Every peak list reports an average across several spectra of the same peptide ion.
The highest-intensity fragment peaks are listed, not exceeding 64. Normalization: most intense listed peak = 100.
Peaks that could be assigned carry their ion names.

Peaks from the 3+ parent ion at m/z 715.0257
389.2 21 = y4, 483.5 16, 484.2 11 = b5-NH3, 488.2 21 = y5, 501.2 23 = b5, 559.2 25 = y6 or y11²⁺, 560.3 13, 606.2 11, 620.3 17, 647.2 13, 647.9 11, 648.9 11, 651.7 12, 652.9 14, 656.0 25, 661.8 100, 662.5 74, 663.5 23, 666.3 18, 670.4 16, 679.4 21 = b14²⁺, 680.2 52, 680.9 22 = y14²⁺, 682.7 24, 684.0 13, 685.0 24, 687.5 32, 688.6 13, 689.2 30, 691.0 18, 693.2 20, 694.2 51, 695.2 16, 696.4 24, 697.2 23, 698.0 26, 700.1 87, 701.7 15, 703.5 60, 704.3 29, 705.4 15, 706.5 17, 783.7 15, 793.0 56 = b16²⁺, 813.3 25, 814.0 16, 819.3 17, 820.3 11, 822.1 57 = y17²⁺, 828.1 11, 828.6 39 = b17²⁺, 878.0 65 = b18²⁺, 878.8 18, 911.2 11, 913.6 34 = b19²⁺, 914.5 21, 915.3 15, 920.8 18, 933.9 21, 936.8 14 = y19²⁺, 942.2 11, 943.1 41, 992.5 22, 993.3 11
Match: TAVTQPNAGADTTENLAVANGK 0.90
PTMs: none | Intensity explained: 25% | Cleavages seen: 8 of 21 | Protein: Ubiquitin carboxyl-terminal hydrolase 10 (Usp10, Q3KR59) | Residues: 261-282 | Species: Rattus norvegicus | Residues whose order the peaks leave open: T1-V3, T4-Q5, P6-A8, G9-E14, N15-L16, N20-K22

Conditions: The sample comes from Rattus norvegicus. Note that fragmentation was by CID. The fragment scans are low resolution (about ±0.5 m/z).